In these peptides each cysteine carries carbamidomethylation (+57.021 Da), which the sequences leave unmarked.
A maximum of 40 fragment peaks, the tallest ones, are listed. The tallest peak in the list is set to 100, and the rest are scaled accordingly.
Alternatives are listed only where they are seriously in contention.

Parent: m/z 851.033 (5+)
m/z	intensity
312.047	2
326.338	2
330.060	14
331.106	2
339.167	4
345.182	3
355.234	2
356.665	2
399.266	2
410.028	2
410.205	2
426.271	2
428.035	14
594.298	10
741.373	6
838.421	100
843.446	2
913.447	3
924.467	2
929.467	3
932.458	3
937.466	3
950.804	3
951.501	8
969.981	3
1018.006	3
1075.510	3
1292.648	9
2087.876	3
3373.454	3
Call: ALLQLAM[+15.9949]EHEIHHKGNLFVYVREMGHTELPFYQQR
Conf.: 55%
Also possible: something else (prob. 45%)
Measured neutral mass: 4250.129 Da
Matched peaks:
312.047	2	?
326.338	2	?
330.060	14	?
331.106	2	?
339.167	4	?
345.182	3	?
355.234	2	int. LLQ
356.665	2	?
399.266	2	?
410.028	2	?
410.205	2	int. FVY
426.271	2	b4
428.035	14	?
594.298	10	y4
741.373	6	y5
838.421	100	y6
843.446	2	?
913.447	3	?
924.467	2	?
929.467	3	?
932.458	3	?
937.466	3	y15-NH3++
950.804	3	?
951.501	8	y7
969.981	3	?
1018.006	3	?
1075.510	3	?
1292.648	9	y21++
2087.876	3	?
3373.454	3	?

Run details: Proteomics-type runs of Bacillus samples. Sample details: organism: Bacillus sp. Protease for the digest: trypsin.